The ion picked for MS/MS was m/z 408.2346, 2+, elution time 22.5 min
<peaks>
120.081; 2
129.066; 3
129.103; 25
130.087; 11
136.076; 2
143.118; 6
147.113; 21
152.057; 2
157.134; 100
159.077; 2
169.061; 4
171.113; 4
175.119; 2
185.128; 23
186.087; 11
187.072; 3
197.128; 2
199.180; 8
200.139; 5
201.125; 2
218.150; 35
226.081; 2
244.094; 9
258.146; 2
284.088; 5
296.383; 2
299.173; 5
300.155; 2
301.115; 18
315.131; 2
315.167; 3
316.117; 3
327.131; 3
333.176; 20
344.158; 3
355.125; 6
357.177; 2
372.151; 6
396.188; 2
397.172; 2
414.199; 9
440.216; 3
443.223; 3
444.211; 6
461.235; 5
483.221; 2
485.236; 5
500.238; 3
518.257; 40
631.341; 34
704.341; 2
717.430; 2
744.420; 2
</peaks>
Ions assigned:
mz,ion
147.113,y1+
218.150,y2+
333.176,y3+
461.235,y4+
518.257,y5+
631.341,y6+
744.420,y7+
185.128,b2+
129.103,y1-H2O+
130.087,y1-NH3+
200.139,y2-H2O+
201.125,y2-NH3+
315.167,y3-H2O+
443.223,y4-H2O+
444.211,y4-NH3+
157.134,a2+
143.118,int LG-CO
159.077,int DA-CO
171.113,int LG
186.087,int GQ
187.072,int DA
244.094,int QD
299.173,int LGQ
301.115,int GQD
315.131,int QDA
372.151,int GQDA
414.199,int LGQD
Leading candidate: ALLGQDAK
Certainty: 99%
Formula: C35H62N10O12; Calculated mass: 814.4549 Da; Mass error: -0.3 ppm; Intensity explained: 84%; Cleavages seen: 7 of 7; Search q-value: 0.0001; Taxon: Proteus mirabilis; Order not shown by the fragments: none

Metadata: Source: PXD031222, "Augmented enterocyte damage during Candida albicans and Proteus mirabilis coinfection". Organisms in this study: Candida albicans and Proteus mirabilis HI4320. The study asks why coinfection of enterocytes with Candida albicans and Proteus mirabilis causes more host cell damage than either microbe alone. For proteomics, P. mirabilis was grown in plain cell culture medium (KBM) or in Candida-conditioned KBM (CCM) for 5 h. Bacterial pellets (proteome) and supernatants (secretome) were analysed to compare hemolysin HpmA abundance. Experimental condition: strain: HI4320; medium: KBM cell culture medium; treatment: none (unconditioned medium); time: 5 h. The digest was prepared with trypsin. Which instrument? Q Exactive HF.